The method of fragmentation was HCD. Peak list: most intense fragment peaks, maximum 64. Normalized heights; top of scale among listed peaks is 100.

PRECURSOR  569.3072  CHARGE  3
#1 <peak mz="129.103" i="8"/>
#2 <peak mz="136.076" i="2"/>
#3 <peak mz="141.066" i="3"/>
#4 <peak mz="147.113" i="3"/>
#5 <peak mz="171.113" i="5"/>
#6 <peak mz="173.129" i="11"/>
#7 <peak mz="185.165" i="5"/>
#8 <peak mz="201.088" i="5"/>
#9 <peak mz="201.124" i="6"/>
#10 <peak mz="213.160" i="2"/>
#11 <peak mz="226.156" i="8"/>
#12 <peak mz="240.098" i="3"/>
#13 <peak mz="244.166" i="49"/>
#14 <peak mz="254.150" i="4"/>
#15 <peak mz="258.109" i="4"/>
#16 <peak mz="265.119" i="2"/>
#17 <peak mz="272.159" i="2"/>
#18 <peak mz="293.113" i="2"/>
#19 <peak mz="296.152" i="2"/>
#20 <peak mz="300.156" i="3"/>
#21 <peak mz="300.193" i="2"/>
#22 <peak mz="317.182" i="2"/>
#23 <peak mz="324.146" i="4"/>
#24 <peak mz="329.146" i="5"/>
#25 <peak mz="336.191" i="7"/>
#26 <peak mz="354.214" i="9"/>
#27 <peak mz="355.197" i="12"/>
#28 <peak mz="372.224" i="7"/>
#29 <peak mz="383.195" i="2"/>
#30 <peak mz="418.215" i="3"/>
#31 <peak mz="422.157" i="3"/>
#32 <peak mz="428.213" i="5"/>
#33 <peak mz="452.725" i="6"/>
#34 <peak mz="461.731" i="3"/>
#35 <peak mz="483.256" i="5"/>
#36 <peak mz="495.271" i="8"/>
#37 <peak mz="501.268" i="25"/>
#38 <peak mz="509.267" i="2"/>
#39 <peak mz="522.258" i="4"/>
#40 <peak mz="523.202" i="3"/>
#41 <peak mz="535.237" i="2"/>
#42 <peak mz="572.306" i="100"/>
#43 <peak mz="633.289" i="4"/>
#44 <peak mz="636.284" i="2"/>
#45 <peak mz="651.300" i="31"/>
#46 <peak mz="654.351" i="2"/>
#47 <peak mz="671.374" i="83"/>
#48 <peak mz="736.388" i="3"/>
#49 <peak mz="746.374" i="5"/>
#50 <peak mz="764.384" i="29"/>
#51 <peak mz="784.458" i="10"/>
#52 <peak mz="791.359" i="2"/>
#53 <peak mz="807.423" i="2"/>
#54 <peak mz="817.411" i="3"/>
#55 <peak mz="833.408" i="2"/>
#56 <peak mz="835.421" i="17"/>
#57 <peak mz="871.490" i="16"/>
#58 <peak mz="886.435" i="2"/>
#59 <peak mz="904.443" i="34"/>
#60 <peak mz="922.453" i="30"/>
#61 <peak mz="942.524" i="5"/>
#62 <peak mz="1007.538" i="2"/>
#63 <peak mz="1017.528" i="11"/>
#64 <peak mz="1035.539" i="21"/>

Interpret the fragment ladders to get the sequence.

Precursor m/z = 569.3072, charge = 3+, neutral mass = 1704.900 Da.

Starting from water plus a proton (19.018), the y series reads from the C-terminus:
y1 147.113: +128.095 = K
y2 244.166: +97.053 = P
y3 372.224: +128.058 = Q
y4 501.268: +129.044 = E
y5 572.306: +71.038 = A
y6 671.374: +99.068 = V
y7 784.458: +113.084 = L/I
y8 871.490: +87.032 = S
y9 942.524: +71.034 = A
Remainder from the last y ion to MH+: 763.38 = residues left unassigned

b series | from N-terminus | start H+ (1.007):
b 522.258: +521.251 = residues left unassigned
b 651.300: +129.042 = E
b 764.384: +113.084 = L/I
b 835.421: +71.037 = A
b 922.453: +87.032 = S
b 1035.539: +113.086 = L/I

Sequence with mass gaps: {521.251}ELASLVAEQPK. L is written for L/I.

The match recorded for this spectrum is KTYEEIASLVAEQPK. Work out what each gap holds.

521.251: KTYE, 521.249 by calculation
Its calculated mass is 1704.893 Da, and the precursor gives 1704.900.

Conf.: 99%
Assigned peaks: y1-H2O at 129.103, Y immonium at 136.076, y1 at 147.113, internal-VA at 171.113, internal-SL-CO at 173.129, internal-LV-CO at 185.165, internal-AE at 201.088, internal-SL at 201.124, internal-LV at 213.160, y2-H2O at 226.156, internal-EQ-H2O at 240.098, y2 at 244.166, internal-IAS-H2O at 254.150, internal-EQ at 258.109, internal-TY at 265.119, internal-IAS at 272.159, internal-YE at 293.113, internal-VAE at 300.156, internal-SLV at 300.193, internal-AEQ at 329.146, y6++ at 336.191, y3-H2O at 354.214, y3-NH3 at 355.197, y3 at 372.224, b7++ at 418.215, internal-YEE at 422.157, internal-VAEQ at 428.213, b8-H2O++ at 452.725, b8++ at 461.731, y4-H2O at 483.256, y4 at 501.268, b9-H2O++ at 509.267, b4 at 522.258, internal-TYEE at 523.202, internal-YEEI at 535.237, y5 at 572.306, b5-H2O at 633.289, b5 at 651.300, y6-NH3 at 654.351, y6 at 671.374, a6 at 736.388, b6-H2O at 746.374, b6 at 764.384, y7 at 784.458, a7 at 807.423, b7-H2O at 817.411, b7 at 835.421, y8 at 871.490, b8-H2O at 904.443, b8 at 922.453, y9 at 942.524, a9 at 1007.538, b9-H2O at 1017.528, b9 at 1035.539